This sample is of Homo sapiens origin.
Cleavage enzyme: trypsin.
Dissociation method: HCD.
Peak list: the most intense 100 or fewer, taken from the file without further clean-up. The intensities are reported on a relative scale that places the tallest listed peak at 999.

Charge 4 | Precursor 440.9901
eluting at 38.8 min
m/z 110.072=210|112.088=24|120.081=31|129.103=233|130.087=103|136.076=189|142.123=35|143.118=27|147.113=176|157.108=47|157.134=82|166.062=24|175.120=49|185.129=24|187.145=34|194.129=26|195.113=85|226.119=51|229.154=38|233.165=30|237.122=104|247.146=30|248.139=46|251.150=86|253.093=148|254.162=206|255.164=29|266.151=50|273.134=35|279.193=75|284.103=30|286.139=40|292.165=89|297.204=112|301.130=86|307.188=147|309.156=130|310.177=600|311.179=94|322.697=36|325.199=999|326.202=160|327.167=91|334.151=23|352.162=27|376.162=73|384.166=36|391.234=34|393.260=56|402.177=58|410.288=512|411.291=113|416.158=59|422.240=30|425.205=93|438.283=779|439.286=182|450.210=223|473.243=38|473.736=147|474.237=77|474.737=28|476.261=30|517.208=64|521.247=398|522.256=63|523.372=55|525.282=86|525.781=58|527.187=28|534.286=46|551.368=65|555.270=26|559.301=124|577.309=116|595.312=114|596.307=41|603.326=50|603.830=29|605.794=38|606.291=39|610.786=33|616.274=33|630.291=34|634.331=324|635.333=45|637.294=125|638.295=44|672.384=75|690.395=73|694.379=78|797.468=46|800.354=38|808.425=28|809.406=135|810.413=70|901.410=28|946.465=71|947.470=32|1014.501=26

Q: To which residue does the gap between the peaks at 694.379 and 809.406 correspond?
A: It works out to 115.027, which fits aspartate (D) (residue mass 115.027).

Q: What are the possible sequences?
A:
- RPAILTYHDVGLN(+0.98)YK [99%]

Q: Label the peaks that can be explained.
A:
147.113 y1 +K
310.177 y2 +Y
425.205 y3 +N(+0.98)
595.312 y5 +GL
694.379 y6 +V
809.406 y7 +D
946.465 y8 +H
473.736 y8++
555.270 y9++ +Y
605.794 y10++ +T
254.162 b2 +RP
325.199 b3 +A
438.283 b4 +I
551.368 b5 +L
534.286 b9++
129.103 y1-H2O
130.087 y1-NH3
292.165 y2-H2O
307.188 b3-H2O
797.468 b7-H2O
525.282 b9-H2O++
603.326 b11-H2O++
297.204 a3
410.288 a4
523.372 a5
157.134 int(AI-CO)
185.129 int(AI)
253.093 int(HD)
273.134 int(YH-CO)
286.139 int(GLN(+0.98))
301.130 int(YH)
352.162 int(HDV)
384.166 int(TYH-H2O)
402.177 int(TYH)
416.158 int(YHD)
517.208 int(TYHD)
110.072 immonium H
112.088 immonium R-NH3
136.076 immonium Y
255.164 b2 M+1
311.179 y2 M+1
326.202 b3 M+1
411.291 a4 M+1
439.286 b4 M+1
474.237 y8++ M+1
474.737 y8++ M+2
525.781 b9-H2O++ M+1
603.830 b11-H2O++ M+1
606.291 y10++ M+1
810.413 y7 M+1
947.470 y8 M+1

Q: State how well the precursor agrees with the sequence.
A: m/z calculated: 440.9887. Resulting error: +3.2 ppm.

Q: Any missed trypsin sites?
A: No missed sites.